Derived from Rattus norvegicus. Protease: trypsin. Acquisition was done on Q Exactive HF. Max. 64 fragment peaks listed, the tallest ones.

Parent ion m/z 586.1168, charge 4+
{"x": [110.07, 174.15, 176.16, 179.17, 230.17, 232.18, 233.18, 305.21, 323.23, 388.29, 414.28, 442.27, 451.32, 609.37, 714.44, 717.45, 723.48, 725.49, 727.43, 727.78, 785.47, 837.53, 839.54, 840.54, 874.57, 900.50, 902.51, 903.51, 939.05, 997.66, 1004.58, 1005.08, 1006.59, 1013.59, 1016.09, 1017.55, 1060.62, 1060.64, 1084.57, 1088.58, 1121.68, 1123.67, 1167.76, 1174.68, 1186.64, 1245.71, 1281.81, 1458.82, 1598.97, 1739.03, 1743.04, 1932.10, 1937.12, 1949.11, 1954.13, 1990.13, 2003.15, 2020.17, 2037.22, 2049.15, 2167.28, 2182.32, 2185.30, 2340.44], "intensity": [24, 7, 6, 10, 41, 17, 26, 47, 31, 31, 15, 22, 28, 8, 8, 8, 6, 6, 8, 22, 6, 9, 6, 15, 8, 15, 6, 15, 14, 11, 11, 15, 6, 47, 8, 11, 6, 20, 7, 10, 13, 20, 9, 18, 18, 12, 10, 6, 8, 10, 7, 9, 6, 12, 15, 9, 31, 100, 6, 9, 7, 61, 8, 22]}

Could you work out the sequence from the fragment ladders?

The precursor at m/z 586.1168, charge 4+, has a neutral mass of 2340.438 Da.

Reading the y ions from the C-terminus, with water plus a proton (19.018) as the start:
y1 451.32: +432.30 = K(+304.21)
y3 997.66: +546.34 = a mass that would fit K(+304.21) + N
y5 1167.76: +170.10 = a mass that would fit A + V, or G + L/I
y6 1281.81: +114.05 = N
Beyond the last y ion, up to the whole peptide (MH+): 1059.64 = residues not identified by this step

b series, N-terminal end first, starting from the mass of a proton (1.007):
b1 442.27: +441.26 = H with the terminal +304.21
b2 874.57: +432.30 = K(+304.21)
b? 1060.64: +186.07 = a mass that would fit W, or A + D, or E + G
b? 1174.68: +114.04 = N
b? 1245.71: +71.03 = A
b? 1458.82: +213.11 = a mass that would fit G + R, or N + V
Remaining mass between the last b ion and MH+ - H2O: 864.61 = perhaps K(+304.21) + K(+304.21)

Joining the ladders at b 1245.71 and y 997.66: 99.08 = V
Joining the ladders at b 1458.82 and y 997.66: 114.03 = N
Joining the ladders at b 1458.82 and y 451.32: 432.31 = K(+304.21)

Putting the steps together: [TMTpro]-HK[TMTpro][186.07 Da]NAVNK[TMTpro]K[TMTpro]. This is not a full sequence.

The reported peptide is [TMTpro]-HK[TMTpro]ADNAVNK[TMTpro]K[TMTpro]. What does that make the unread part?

Gap 186.07 -> AD (186.064)
Peptide mass: 2340.438 Da (calculated).

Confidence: secure, 99%
Identified fragments:
110.07  imm H
305.21  tag ion
414.28  a1
442.27  b1
451.32  y1
874.57  b2
997.66  y3
1060.64  b4
1167.76  y5
1174.68  b5
1245.71  b6
1281.81  y6
1458.82  b8